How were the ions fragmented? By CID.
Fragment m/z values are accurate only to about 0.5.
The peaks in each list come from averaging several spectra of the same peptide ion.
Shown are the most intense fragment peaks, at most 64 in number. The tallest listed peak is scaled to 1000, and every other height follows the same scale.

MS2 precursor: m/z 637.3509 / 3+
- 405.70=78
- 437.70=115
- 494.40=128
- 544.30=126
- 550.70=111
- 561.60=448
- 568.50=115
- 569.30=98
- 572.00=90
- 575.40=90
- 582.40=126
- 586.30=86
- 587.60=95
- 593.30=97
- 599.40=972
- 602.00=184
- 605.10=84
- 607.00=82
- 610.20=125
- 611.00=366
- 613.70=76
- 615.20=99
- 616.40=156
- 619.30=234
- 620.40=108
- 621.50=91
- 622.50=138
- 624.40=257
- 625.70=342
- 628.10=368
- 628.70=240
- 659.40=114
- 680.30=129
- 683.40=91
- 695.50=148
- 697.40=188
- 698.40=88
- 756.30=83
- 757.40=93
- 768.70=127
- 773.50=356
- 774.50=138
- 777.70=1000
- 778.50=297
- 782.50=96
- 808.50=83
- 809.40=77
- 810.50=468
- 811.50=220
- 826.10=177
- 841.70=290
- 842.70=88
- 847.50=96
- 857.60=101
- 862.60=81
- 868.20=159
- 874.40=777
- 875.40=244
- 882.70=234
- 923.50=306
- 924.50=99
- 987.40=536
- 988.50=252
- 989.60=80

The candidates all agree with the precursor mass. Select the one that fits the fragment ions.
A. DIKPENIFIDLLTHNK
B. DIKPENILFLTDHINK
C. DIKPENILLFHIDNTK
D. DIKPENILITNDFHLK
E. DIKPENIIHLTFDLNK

D: DIKPENILITNDFHLK.

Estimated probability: 99%
Peaks accounted for: 544.30 is y4; 659.40 is y5; 773.50 is y6; 874.40 is y7; 987.40 is y8; 494.40 is y8^2; 777.70 is y13^2; 841.70 is y14^2; 561.60 is y14^3; 599.40 is y15^3; 697.40 is b6; 810.50 is b7; 405.70 is b7^2; 923.50 is b8; 757.40 is b13^2; 826.10 is b14^2; 882.70 is b15^2; 680.30 is b6-17; 698.40 is b6 iso1; 774.50 is y6 iso1; 811.50 is b7 iso1; 875.40 is y7 iso1; 924.50 is b8 iso1; 988.50 is y8 iso1